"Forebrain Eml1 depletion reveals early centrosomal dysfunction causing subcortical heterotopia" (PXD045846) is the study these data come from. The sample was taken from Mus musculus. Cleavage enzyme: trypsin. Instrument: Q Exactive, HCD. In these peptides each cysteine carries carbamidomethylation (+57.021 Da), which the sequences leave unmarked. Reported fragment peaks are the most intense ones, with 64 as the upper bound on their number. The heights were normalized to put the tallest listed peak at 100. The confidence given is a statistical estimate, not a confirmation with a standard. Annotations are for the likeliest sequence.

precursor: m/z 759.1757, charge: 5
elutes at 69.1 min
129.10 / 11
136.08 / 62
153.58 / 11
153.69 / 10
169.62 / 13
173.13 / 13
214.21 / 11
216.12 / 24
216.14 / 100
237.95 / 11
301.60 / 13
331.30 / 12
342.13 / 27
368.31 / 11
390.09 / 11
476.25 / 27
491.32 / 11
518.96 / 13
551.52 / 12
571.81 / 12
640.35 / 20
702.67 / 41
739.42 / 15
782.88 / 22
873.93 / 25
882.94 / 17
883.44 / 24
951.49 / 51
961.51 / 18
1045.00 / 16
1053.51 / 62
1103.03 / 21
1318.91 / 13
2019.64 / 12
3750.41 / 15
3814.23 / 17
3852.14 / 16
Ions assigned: 640.35: y5, 739.42: y6 +V, 951.49: y8 +PD, 476.25: y8(2+), 782.88: b13(2+), 882.94: b15(2+) +VT, 1053.51: b18(2+) +PED, 702.67: b18(3+), 1103.03: b19(2+) +V, 129.10: y1-H2O, 873.93: b15-H2O(2+), 1045.00: b18-NH3(2+), 342.13: int. PED, 136.08: imm. Y, 883.44: b15(2+)+i
Sequence: ELEKDLIDRHGEEVTPEDVLSAAMYPDVFAQFK
Probability: 60%